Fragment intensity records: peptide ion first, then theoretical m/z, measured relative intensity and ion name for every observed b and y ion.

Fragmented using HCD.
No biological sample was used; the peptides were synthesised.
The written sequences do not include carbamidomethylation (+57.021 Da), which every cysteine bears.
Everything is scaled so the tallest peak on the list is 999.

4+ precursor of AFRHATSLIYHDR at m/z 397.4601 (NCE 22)
175.1190(210) y1
214.1060(380) y3^2
219.1128(10) b2
256.6400(370) b4^2
290.1459(380) y2
292.1586(310) b5^2
295.6377(320) y4^2
335.5102(30) y8^3
342.6824(220) b6^2
352.1797(170) y5^2
359.1892(40) y9^3
375.2139(100) b3
386.1985(440) b7^2
404.8755(50) y10^3
408.7218(150) y6^2
427.2048(999) y3
433.2315(60) b11^3
442.7405(829) b8^2
452.2378(490) y7^2
456.9092(230) y11^3
471.5739(50) b12^3
499.2825(410) b9^2
502.7616(470) y8^2
505.9320(330) y12^3
512.2728(390) b4
538.2802(190) y9^2
580.8142(60) b10^2
583.3099(30) b5
590.2681(759) y4
606.8096(20) y10^2
684.3576(20) b6
703.3522(190) y5
771.3896(50) b7
816.4363(40) y6
884.4737(140) b8
903.4683(30) y7
997.5578(40) b9

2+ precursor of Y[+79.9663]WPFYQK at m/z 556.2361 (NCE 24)
147.1128(20) y1
275.1714(20) y2
341.6816(30) y5^2
430.1162(390) b2
434.7213(20) y6^2
438.2347(40) y3
585.3031(50) y4
682.3559(999) y5

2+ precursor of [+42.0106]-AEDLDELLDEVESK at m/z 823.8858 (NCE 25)
147.1128(130) y1
234.1448(629) y2
243.0975(140) b2
358.1245(869) b3
363.1874(619) y3
462.2558(270) y4
471.2086(769) b4
586.2355(360) b5
591.2985(220) y5
706.3254(889) y6
715.2781(839) b6
767.3619(40) y13^2
819.4094(999) y7
828.3622(679) b7
932.4935(539) y8
941.4462(330) b8
1061.5361(340) y9
1176.5630(789) y10
1185.5157(70) b10
1284.5842(50) b11
1289.6471(120) y11
1404.6741(100) y12

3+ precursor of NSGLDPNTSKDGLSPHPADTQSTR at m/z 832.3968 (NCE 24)
202.0822(185) b2
259.1037(148) b3
372.1878(111) b4
438.2145(74) y8^2
487.2147(370) b5
506.7440(37) y9^2
555.2703(185) y10^2
592.3049(148) y5
598.7864(74) y11^2
683.8391(185) y13^2
741.3526(37) y14^2
810.8843(259) b16^2
848.9161(74) y16^2
875.4218(444) y8
899.4399(37) y17^2
952.4427(37) b19^2
1004.9878(999) y19^2
1062.5012(259) y20^2
1109.5334(74) y10
1129.5120(37) b11
1147.5540(74) y22^2
1386.6495(74) b14

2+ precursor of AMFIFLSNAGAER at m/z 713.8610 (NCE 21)
175.1190(70) y1
203.0849(180) b2
304.1616(50) y2
350.1533(629) b3
375.1987(80) y3
432.2201(210) y4
463.2374(350) b4
482.7460(30) y9^2
503.2572(130) y5
539.2880(90) y10^2
610.3058(300) b5
612.8222(240) y11^2
617.3002(260) y6
704.3322(859) y7
810.4219(80) b7
817.4163(599) y8
924.4648(20) b8
964.4847(999) y9
995.5019(60) b9
1052.5233(30) b10
1077.5687(250) y10
1224.6372(110) y11
1252.6030(20) b12

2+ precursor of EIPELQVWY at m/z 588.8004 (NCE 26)
182.0812(999) y1
243.1339(250) b2
340.1867(140) b3
368.1605(569) y2
467.2289(130) y3
582.3134(100) b5
595.2875(60) y4
710.3719(230) b6
809.4404(789) b7
934.4669(430) y7
995.5197(250) b8

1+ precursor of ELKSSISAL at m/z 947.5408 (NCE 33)
243.1339(226) b2
290.1711(183) y3
371.2289(354) b3
458.2609(999) b4
545.2930(784) b5
658.3770(795) b6
705.4141(569) y7
745.4091(258) b7
816.4462(236) b8

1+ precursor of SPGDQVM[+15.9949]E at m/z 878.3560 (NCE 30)
185.0921(110) b2
242.1135(60) b3
295.0958(589) y2
357.1405(330) b4
394.1642(280) y3
485.1991(749) b5
522.2228(110) y4
584.2675(999) b6
731.3029(220) b7
791.3240(300) y7

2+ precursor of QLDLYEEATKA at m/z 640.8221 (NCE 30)
218.1499(480) y2
242.1499(270) b2
319.1976(260) y3
357.1768(170) b3
390.2347(270) y4
406.1953(60) y7^2
462.7373(20) y8^2
470.2609(50) b4
519.2773(320) y5
596.2982(100) b10^2
633.3243(10) b5
648.3199(679) y6
811.3832(999) y7
924.4673(210) y8
962.4465(20) b8
1039.4943(699) y9
1063.4943(10) b9
1152.5782(90) y10

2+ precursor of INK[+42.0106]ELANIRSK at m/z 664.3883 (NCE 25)
147.1128(90) y1
228.1343(140) b2
234.1448(160) y2
390.2459(240) y3
398.2398(430) b3
503.3300(140) y4
527.2824(320) b4
550.8248(639) y9^2
591.3355(40) b10^2
607.8462(999) y10^2
617.3729(330) y5
640.3665(160) b5
688.4100(549) y6
711.4036(100) b6
801.4941(519) y7
930.5367(619) y8
938.5306(50) b8
1094.6317(100) b9
1100.6422(360) y9
1181.6637(50) b10